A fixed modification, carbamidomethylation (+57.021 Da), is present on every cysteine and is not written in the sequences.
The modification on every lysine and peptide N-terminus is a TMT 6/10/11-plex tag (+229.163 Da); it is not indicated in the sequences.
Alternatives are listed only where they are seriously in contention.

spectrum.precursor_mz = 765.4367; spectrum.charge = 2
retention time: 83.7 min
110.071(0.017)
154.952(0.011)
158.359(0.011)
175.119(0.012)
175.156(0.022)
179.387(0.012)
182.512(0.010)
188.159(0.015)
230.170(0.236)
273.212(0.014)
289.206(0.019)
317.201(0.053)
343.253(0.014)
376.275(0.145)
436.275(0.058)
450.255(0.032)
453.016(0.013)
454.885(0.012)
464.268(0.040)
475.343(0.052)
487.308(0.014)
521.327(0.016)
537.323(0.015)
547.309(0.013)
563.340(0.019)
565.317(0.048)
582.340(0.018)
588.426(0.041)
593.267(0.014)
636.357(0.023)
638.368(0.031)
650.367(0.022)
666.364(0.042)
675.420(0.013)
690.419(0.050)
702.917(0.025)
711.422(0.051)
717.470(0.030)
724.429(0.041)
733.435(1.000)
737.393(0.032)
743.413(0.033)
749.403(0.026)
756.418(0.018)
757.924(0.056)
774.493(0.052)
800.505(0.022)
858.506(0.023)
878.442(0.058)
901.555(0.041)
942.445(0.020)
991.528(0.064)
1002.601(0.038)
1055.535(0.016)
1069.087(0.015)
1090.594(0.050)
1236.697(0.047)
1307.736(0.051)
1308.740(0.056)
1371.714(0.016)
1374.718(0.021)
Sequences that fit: {"SFTTM(ox)ELVK": "near certain"}
Intensity explained: 70%; Order not fixed by the main ion series: none
Explained peaks:
mz,ion
376.28,y_1
475.34,y_2
588.43,y_3
717.47,y_4
317.20,b_1
464.27,b_2
565.32,b_3
666.36,b_4
942.45,b_6
800.51,y_5-CH4SO
901.56,y_6-CH4SO
1002.60,y_7-CH4SO
547.31,b_3-H2O
749.40,b_5-CH4SO
878.44,b_6-CH4SO
991.53,b_7-CH4SO
1090.59,b_8-CH4SO
289.21,a_1
436.28,a_2
537.32,a_3
638.37,a_4
733.44,precursor-CH4SO^2
230.17,tag ion

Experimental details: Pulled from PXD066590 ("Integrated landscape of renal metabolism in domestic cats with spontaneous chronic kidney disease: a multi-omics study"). The sample material stems from Felis catus. Experimental condition: material: kidney cortex. Enzymatic digestion was performed using trypsin. Instrument | Orbitrap Fusion Lumos.